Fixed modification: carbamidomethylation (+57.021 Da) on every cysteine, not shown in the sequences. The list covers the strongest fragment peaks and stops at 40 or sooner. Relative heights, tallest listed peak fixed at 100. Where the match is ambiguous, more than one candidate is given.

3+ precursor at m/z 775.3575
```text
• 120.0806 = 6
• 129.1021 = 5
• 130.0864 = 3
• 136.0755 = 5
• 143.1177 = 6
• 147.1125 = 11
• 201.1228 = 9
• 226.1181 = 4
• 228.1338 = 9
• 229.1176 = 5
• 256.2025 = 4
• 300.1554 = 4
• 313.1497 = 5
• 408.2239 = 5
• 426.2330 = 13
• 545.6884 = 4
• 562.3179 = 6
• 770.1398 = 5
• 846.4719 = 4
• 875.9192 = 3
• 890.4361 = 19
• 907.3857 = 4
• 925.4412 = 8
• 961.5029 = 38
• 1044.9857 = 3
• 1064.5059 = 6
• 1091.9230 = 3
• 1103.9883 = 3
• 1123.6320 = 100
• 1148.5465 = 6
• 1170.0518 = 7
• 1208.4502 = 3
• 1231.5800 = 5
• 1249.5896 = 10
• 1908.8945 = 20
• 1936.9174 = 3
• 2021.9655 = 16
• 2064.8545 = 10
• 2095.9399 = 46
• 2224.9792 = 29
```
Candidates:
  VEDMAELTCLNEASVLHNLK, carrying a calcium ion in place of two protons (+37.947 Da) at an undetermined site - 40%
Observed mass: 2323.051 Da
Assigned peaks: y1 147.1125; y16++ 925.4412; y18 2095.9399; y19 2224.9792; b2 229.1176; b18 2064.8545; y1-H2O 129.1021; y1-NH3 130.0864; y19-H2O++ 1103.9883; a2 201.1228

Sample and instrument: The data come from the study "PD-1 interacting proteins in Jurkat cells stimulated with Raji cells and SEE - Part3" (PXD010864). Taxon: Homo sapiens. Sample conditions: strain: Jurkat T cells with Raji B cells; material: cell lysate; extract: Strep-Tactin affinity purification of PD-1 complexes. The proteins had been digested by trypsin. The data come from Orbitrap Fusion Lumos. Where isotope peaks gave a fragment's charge, it was converted to its singly charged m/z.